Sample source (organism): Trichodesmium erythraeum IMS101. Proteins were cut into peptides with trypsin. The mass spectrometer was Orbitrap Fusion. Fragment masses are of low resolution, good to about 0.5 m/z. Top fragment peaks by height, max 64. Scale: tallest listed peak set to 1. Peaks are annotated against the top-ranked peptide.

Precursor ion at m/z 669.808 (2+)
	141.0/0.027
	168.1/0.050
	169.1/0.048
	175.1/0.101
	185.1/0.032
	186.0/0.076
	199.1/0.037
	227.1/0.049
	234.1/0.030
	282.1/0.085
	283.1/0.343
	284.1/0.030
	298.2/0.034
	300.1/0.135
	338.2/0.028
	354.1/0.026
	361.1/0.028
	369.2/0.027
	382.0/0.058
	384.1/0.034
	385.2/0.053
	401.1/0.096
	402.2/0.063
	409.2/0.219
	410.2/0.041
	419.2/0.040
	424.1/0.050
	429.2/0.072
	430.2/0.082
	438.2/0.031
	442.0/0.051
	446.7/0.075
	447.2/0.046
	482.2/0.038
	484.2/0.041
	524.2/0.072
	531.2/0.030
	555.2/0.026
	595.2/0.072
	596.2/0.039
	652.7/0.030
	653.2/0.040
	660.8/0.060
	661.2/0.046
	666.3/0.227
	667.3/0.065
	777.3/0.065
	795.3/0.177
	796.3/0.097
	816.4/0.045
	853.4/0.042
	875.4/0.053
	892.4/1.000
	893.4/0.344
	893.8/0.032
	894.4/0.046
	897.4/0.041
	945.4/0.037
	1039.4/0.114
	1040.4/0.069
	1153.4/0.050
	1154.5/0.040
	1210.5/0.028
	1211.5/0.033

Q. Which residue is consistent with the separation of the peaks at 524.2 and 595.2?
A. The residue matching the gap of 71.0 is alanine (A), residue mass 71.0.

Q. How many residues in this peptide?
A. Length: 12 residues.

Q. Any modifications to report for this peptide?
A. None.

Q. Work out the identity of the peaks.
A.
168.1 b2-H2O+
175.1 y1+
186.0 b2+
282.1 b3-H2O+
283.1 b3-NH3+
300.1 b3+
338.2 y2+
409.2 y3+
410.2 y3+ isotope
419.2 a4+
429.2 b4-H2O+
430.2 b4-NH3+
446.7 y8++
447.2 b4+
524.2 y4+
595.2 y5+
660.8 prec-H2O++
666.3 y6+
667.3 y6+ isotope
777.3 y7-H2O+
795.3 y7+
796.3 y7+ isotope
875.4 y8-NH3+
892.4 y8+
893.4 y8+ isotope
1039.4 y9+
1040.4 y9+ isotope
1153.4 y10+
1154.5 y10+ isotope
1210.5 y11+

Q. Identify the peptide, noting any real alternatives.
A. QGNFPEAADAYR
Confidence in the match: 99%

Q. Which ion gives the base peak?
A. Peak at m/z 892.4, assigned y8+: the last 8 residues (PEAADAYR), charge 1+.

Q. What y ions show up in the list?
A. y1, y2, y3, y4, y5, y6, y7, y8, y9, y10 and y11.

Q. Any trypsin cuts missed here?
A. It has none.